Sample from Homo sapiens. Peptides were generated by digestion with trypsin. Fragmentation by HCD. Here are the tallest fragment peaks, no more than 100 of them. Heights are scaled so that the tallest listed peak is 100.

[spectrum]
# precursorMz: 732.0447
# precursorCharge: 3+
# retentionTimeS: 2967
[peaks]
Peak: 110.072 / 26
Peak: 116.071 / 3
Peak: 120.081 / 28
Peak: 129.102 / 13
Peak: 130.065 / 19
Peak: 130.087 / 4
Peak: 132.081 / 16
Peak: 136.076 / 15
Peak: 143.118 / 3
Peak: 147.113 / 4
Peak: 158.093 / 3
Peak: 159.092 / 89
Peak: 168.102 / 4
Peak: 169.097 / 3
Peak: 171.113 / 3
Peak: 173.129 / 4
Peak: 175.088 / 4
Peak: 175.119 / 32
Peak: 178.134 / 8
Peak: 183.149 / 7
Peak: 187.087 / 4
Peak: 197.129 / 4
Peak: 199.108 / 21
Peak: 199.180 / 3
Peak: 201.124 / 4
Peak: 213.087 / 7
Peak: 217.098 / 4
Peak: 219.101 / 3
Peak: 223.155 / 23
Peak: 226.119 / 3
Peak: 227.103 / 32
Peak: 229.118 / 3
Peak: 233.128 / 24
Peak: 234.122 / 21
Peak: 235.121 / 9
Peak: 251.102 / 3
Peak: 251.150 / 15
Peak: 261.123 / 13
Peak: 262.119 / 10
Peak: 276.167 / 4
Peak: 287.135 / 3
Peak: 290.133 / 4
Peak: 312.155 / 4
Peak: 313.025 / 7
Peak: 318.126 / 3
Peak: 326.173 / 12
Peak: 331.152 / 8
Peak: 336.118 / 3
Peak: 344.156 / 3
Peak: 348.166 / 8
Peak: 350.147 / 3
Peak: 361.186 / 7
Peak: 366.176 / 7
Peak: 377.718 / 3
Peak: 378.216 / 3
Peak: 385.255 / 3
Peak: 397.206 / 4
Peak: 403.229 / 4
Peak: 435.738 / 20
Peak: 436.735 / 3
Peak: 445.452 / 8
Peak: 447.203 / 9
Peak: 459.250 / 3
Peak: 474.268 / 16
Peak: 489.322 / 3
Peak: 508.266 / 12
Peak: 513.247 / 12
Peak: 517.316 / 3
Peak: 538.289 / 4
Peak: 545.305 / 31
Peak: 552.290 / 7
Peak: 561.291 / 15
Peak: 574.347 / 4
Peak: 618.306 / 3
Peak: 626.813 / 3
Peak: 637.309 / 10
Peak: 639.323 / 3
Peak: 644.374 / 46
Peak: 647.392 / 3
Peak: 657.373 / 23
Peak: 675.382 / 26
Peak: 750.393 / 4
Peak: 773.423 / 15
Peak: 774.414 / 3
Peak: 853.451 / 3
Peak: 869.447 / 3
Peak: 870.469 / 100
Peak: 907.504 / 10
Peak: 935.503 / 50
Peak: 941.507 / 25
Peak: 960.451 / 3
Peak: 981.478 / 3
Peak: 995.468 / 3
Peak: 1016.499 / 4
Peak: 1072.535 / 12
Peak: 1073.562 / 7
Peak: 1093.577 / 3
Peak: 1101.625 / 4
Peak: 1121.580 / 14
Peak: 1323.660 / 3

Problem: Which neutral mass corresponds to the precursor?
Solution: 2193.112 Da. Working: subtract the proton mass 1.00728 from the m/z, then multiply by 3.

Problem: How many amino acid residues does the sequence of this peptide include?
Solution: Peptide length = 19 residues.

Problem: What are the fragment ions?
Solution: 120.08: immonium F, 136.08: immonium Y, 143.12: a1, 158.09: y1-NH3, 159.09: immonium W, 169.10: internal AP, 171.11: b1, 175.12: y1, 199.11: internal TP, 201.12: internal EV-CO, 227.10: internal PE, 229.12: internal EV, 233.13: internal PY-CO, 261.12: internal PY, 287.14: y2-NH3, 290.13: internal WM-CO, 318.13: internal WM, 326.17: internal PEV, 350.15: internal YW, 397.21: internal APEV, 403.23: y3, 435.74: y8(2+), 447.20: internal PYW, 474.27: y4, 545.31: y5, 618.31: b10-H2O(2+), 644.37: y6, 773.42: b7, 870.47: y8, 941.51: y9

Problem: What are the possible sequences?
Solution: (+42.01)-KSFIGTPYWMAPEVAAVER, very likely, 90%

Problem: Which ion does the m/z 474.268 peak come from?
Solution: The signal at m/z 474.268 corresponds to y4, namely the last 4 residues (AVER), charge 1+.